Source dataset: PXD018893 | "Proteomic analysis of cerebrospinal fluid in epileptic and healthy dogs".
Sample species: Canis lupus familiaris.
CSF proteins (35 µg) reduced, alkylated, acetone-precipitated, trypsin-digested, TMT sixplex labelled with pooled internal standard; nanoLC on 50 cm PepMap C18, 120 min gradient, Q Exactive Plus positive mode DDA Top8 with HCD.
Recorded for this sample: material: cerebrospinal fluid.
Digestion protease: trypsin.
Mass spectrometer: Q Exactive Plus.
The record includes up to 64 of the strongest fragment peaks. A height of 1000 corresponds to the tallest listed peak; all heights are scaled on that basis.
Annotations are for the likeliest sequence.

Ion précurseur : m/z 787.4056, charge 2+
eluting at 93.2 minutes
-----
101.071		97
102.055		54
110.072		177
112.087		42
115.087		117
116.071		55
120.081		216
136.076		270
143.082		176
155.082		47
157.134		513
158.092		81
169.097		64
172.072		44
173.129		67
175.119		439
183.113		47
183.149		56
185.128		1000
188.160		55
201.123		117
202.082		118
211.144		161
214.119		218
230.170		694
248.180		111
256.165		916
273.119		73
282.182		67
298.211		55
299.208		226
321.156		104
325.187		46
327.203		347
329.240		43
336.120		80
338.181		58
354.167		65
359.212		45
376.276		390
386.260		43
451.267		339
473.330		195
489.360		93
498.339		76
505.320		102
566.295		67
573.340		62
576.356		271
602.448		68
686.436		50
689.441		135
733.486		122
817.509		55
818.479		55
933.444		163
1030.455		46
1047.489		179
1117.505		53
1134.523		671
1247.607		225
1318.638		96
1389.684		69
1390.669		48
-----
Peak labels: imm R-17 112.087 | internal AA-28 115.087 | imm F 120.081 | imm Y 136.076 | internal AA 143.082 | a2 157.134 | y1-17 158.092 | internal IS-28 173.129 | y1 175.119 | internal IS-18 183.113 | b2 185.128 | internal IS 201.123 | internal SN 202.082 | internal AAA 214.119 | b3 256.165 | a4 299.208 | y2-17 321.156 | b4 327.203 | internal GYD 336.120 | y2 338.181 | y3 451.267 | y4 566.295 | y7 933.444 | y8-17 1030.455 | y8 1047.489 | y9-17 1117.505 | y9 1134.523 | y10 1247.607 | y11 1318.638 | y12 1389.684
Top candidate: LAAAISNFGYDLYR
Probability correct: 0.99
Competing matches: -
PTMs: none
Calculated mass: 1572.7936 Da
Mass error: +1.9 ppm
Backbone bonds with an ion: 10 of 13
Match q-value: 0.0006
Protein: Serpin family F member 1 (SERPINF1, A0A8C0PWC9)
Location: 54-67